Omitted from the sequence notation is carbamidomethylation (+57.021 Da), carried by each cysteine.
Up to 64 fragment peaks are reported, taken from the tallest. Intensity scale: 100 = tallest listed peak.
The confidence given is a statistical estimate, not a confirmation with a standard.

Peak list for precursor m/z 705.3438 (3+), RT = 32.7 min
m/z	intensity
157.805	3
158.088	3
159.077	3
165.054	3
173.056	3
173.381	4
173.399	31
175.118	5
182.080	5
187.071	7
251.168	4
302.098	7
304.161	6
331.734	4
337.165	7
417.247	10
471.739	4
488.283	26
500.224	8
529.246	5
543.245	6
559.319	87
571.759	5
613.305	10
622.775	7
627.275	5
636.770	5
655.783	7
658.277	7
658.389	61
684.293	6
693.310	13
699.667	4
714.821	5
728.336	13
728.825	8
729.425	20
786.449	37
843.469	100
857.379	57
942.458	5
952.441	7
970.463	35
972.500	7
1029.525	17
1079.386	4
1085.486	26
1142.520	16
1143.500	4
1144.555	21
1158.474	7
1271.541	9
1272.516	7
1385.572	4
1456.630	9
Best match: AQHYLDEIDGQ(deam)GGAVAAIER (prob. 99%)
Mods: deamidation on Q11
Elemental formula: C90H140N26O33
Calculated mass: 2113.0076 Da
Explained intensity: 85%
Bond coverage: 17 of 19
Source protein: Methylmalonyl-CoA mutase (scpA1, A0A0D8FXW3)
Neutral mass: 2113.010 Da
Ion assignments:
843.469  y9
559.319  y5
658.389  y6
857.379  b7
786.449  y8
970.463  b8
1085.486  b9
488.283  y4
1144.555  y12
729.425  y7
1029.525  y11
1142.520  b10
693.310  b13++
728.336  b6
613.305  b5
417.247  y3
1271.541  b11
1456.630  b14
728.825  b14++
500.224  b4
337.165  b3
302.098  int. DGQ(deam)
952.441  b8-H2O
187.071  int. GQ(deam)
972.500  y10
655.783  b12-H2O++
684.293  b13-H2O++
304.161  y2
543.245  b9++
571.759  b10++
175.118  y1
627.275  b11-H2O++
699.667  p-NH3+++
1385.572  b13
159.077  int. GQ(deam)-CO
173.056  int. DG

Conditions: Organism: Ferrimicrobium acidiphilum DSM 19497. Experimental condition: run type: fraction series; strain: DSM 19497; material: cells; fraction: basic reverse phase fraction 05. The peptides come from proteins digested with trypsin. Acquisition: HCD on Orbitrap Fusion.